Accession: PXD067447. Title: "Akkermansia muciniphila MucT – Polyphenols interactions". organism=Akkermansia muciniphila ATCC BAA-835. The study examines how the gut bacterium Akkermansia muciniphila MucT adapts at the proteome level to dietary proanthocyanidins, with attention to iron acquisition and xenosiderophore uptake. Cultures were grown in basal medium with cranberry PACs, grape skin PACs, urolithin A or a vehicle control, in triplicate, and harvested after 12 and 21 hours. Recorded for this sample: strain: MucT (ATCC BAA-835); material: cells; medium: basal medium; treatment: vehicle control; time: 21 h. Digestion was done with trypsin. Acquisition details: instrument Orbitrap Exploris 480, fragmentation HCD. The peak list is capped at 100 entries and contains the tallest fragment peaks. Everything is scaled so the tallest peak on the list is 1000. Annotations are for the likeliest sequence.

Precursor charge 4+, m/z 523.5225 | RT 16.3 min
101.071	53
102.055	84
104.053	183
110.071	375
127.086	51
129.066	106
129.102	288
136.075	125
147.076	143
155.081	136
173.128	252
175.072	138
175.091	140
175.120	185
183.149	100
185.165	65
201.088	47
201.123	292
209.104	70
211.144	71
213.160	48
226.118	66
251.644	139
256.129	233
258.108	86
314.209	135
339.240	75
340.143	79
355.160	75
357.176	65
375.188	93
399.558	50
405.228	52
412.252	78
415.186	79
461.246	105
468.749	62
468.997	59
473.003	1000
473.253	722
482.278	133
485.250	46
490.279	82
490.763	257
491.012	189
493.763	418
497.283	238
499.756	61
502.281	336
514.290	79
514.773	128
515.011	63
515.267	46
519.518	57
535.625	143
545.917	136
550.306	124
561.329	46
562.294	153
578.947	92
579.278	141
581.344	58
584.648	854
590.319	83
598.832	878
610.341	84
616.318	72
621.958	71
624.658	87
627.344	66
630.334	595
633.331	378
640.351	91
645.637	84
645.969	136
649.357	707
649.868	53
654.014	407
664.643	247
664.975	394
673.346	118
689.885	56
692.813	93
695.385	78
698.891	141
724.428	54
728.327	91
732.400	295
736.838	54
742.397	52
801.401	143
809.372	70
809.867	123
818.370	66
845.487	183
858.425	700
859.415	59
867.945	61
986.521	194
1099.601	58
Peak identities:
  175.120 y1
  482.278 y4
  497.283 y12+++
  535.625 y13+++
  584.648 y14+++
  630.334 y15+++
  473.003 y15++++
  654.014 y16+++
  490.763 y16++++
  340.143 b3
  175.091 a2
  581.344 internal-PERVV
  101.071 immonium Q
  102.055 immonium E
  104.053 immonium M
  110.071 immonium H
  473.253 y15++++ 13C
  491.012 y16++++ 13C
What it could be:
#1 MAHFDQERIPERVVHAR, probability 99%
Molecular formula: C90H143N31O25S
Matched intensity: 33%
Backbone bonds with an ion: 7 of 16
Protein match: Catalase (Amuc_2070, B2UPA8)
Protein positions: 112-128
Measured neutral mass: 2090.061 Da
Order not fixed by the main ion series: Q6-V13, V14-A16
Likely also present: SSVTPLKGGAGNPVMR (3+, m/z 524.28): b2 175.072, b4 375.188, y3 405.228, y4 502.281, y6 673.346, y8 801.401, y9 858.425, y10 986.521, y11 1099.601